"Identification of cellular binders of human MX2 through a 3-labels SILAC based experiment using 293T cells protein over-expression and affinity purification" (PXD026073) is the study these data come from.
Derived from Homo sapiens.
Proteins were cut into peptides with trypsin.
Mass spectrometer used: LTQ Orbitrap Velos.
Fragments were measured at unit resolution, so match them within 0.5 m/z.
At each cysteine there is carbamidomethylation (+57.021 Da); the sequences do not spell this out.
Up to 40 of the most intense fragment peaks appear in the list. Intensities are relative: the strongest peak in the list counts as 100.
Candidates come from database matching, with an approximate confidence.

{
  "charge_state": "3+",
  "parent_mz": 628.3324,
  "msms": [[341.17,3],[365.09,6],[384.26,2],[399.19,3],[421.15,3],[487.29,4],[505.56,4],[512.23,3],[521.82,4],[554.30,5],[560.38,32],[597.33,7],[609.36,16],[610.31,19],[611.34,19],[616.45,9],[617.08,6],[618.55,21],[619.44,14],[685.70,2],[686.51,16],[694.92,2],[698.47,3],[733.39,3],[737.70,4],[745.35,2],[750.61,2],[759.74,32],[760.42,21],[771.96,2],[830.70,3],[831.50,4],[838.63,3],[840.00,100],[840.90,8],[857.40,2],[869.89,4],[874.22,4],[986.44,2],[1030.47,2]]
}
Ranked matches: {"GFCFITFK[Label:13C(6)15N(2)]EEEPVK[Label:13C(6)15N(2)]K[Label:13C(6)15N(2)]": "near certain"}
Modifications: a heavy SILAC label on K8, a heavy SILAC label on K14 and a heavy SILAC label on K15
Error: -0.4 ppm
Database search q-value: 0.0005
From protein: Heterogeneous nuclear ribonucleoprotein D0 (HNRNPD, Q14103)
Interpreted peaks: y4 (487.29), y5 (616.45), y6 (745.35), y11^2 (686.51), y12^2 (759.74), y13^2 (840.00), y13^3 (560.38), y14^3 (609.36), b3 (365.09), b4 (512.23)